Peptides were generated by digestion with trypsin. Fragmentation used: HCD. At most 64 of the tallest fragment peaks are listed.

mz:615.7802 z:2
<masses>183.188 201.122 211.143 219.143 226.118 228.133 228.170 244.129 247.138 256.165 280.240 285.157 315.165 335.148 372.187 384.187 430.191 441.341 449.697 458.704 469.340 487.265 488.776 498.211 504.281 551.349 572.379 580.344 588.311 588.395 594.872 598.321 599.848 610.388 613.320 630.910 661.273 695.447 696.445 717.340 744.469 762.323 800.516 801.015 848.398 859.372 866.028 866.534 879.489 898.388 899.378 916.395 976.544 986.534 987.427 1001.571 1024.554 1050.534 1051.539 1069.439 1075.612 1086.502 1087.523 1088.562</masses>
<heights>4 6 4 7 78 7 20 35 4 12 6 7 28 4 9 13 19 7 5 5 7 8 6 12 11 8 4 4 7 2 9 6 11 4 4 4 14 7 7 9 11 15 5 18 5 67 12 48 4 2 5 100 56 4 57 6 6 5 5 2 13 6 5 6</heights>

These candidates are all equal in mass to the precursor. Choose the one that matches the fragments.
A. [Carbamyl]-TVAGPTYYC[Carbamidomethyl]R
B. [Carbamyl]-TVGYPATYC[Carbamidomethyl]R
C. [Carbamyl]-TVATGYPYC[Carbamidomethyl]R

[Carbamyl]-TVAGPTYYC[Carbamidomethyl]R, candidate A. How many b and y ions match? 13 for A, 5 for B and 8 for C.

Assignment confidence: 0.99
Peak assignments:
916.395 → y7
226.118 → b2-H2O
859.372 → y6
987.427 → y8
244.129 → b2
315.165 → b3
430.191 → y6++
762.323 → y5
661.273 → y4
498.211 → y3
372.187 → b4
228.133 → VAG internal
1086.502 → y9
458.704 → y7++
449.697 → y7-H2O++
335.148 → y2
898.388 → y7-H2O